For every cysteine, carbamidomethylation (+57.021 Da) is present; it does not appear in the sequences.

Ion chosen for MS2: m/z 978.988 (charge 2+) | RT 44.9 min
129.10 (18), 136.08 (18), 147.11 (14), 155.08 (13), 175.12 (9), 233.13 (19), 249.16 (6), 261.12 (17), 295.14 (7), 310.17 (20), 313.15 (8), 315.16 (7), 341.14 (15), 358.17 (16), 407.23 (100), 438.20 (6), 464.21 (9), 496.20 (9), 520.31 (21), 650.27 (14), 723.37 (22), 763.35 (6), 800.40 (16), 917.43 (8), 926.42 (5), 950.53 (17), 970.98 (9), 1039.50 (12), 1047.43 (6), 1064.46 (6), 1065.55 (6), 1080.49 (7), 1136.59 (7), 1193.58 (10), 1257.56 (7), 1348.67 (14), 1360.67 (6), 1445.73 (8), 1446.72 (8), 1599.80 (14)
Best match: (carb)-KGEPGPPDADGPLYLPYK
Confidence: 99%
PTMs: carbamylation on the N-terminus; Calculated monoisotopic mass: 1955.9629 Da; Share of listed intensity explained: 78%; Bond coverage: 11 of 17; Protein: Ribosome-binding protein 1 (RRBP1, Q9P2E9); Position in protein: 634-651; Precursor neutral mass: 1955.961 Da; Order not fixed by the main ion series: K1-E3, P4-G5, P7-D8, P12-Y14
Ions assigned: y1-H2O 129.10; Y immonium 136.08; y1 147.11; int. PG 155.08; int. PY-CO 233.13; int. PY 261.12; y2 310.17; b3-NH3 341.14; b3 358.17; y3 407.23; b4-NH3 438.20; int. PGPPD 464.21; int. PPDAD 496.20; y4 520.31; y13 2+ 723.37; y15 2+ 800.40; y8 950.53; b11-NH3 1047.43; b11 1064.46; y9 1065.55; y10 1136.59; b13-NH3 1257.56; y12 1348.67; y13 1445.73; y15 1599.80

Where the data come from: Species of origin: Homo sapiens. Experimental condition: clinical group: histologically normal; time: fetal; material: testis; extract: basic reversed-phase peptide fractionation; method: basic reversed-phase fractionation, LTQ Orbitrap Elite; fraction: 14. The proteins underwent trypsin digestion. Fragmentation type: HCD.